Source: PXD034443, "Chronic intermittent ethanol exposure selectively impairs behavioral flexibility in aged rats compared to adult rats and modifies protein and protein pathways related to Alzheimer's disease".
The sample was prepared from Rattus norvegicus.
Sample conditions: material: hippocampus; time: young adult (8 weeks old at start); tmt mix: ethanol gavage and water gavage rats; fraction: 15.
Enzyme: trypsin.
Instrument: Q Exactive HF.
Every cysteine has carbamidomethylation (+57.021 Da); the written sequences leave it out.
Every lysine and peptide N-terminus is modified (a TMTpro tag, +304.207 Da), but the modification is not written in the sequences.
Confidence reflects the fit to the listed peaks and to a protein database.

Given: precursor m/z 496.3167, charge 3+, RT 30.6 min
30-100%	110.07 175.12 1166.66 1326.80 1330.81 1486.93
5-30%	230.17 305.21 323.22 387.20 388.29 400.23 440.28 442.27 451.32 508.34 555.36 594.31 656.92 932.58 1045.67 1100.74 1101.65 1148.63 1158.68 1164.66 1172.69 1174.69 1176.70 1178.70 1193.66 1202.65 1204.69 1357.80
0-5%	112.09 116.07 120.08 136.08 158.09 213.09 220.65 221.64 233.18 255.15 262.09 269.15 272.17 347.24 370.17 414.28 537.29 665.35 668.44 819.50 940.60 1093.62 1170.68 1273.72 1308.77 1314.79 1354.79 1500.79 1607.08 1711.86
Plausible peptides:
#1 HLLKPDR 0.90
#2 HLIKPDR 0.10
Mass alone cannot separate the I and L versions.
Chemical formula: C55[13C]14H117N15[15N]4O16
Theoretical neutral mass: 1485.9277 Da
Precursor error: +0.4 ppm
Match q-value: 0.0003
Observed mass: 1485.928 Da
Annotated peaks, taking the likeliest candidate: imm H at 110.07 | imm R-17 at 112.09 | y1-17 at 158.09 | y1 at 175.12 | b1(2+) at 221.64 | whole tag at 305.21 | y3-17 at 370.17 | y3 at 387.20 | a1 at 414.28 | b1 at 442.27 | b2 at 555.36 | b6(2+) at 656.92 | b3 at 668.44 | y4 at 819.50 | y5 at 932.58 | y6 at 1045.67 | b4 at 1100.74 | parent at 1486.93